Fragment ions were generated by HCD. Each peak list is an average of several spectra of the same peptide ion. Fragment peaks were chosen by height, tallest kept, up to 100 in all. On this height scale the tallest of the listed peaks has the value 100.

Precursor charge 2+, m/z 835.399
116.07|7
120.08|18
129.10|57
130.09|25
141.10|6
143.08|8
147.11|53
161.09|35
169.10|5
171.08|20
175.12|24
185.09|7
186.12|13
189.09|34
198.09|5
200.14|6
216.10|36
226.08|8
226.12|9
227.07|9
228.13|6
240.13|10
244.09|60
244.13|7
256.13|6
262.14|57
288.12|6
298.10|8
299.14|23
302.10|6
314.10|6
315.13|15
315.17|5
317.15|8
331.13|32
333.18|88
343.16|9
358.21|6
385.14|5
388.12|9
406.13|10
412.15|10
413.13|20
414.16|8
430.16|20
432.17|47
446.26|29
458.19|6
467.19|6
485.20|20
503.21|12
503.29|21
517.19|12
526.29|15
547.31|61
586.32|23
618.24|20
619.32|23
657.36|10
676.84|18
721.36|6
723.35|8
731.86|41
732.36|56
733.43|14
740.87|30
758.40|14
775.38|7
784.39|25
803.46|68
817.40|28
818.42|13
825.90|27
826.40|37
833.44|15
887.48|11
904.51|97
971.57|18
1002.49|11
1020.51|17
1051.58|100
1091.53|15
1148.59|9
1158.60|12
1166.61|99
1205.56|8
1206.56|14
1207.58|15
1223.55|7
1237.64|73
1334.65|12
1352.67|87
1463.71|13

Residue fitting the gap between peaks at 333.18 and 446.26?
That is a gap of 113.08, so it matches leucine or isoleucine (L/I) (residue mass 113.08).

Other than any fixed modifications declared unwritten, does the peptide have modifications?
Yes. Present: carboxymethylation on K10.

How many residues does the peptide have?
15 amino acid residues.

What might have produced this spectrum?
TSQDADFTAK[+58.0055]TIADK, high

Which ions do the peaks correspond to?
m/z 147.11: y1
m/z 262.14: y2
m/z 333.18: y3
m/z 446.26: y4
m/z 547.31: y5
m/z 189.09: b2
m/z 317.15: b3
m/z 432.17: b4
m/z 503.21: b5
m/z 618.24: b6
m/z 129.10: y1-H2O
m/z 130.09: y1-NH3
m/z 244.13: y2-H2O
m/z 315.17: y3-H2O
m/z 887.48: y8-H2O
m/z 1463.71: y13-H2O
m/z 732.36: y13-H2O²⁺
m/z 171.08: b2-H2O
m/z 299.14: b3-H2O
m/z 414.16: b4-H2O
m/z 485.20: b5-H2O
m/z 161.09: a2
m/z 302.10: int(DAD)
m/z 315.13: int(QDA)
m/z 331.13: int(SQD)
m/z 430.16: int(QDAD)
m/z 120.08: imm F

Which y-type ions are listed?
y1, y2, y3, y4 and y5.

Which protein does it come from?
Sec-independent protein translocase protein TatA (tatA, P69428), residues 53 to 67.

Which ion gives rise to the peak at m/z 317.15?
The peak at m/z 317.15 is assigned to b3, which represents the first 3 residues (TSQ), charge 1+.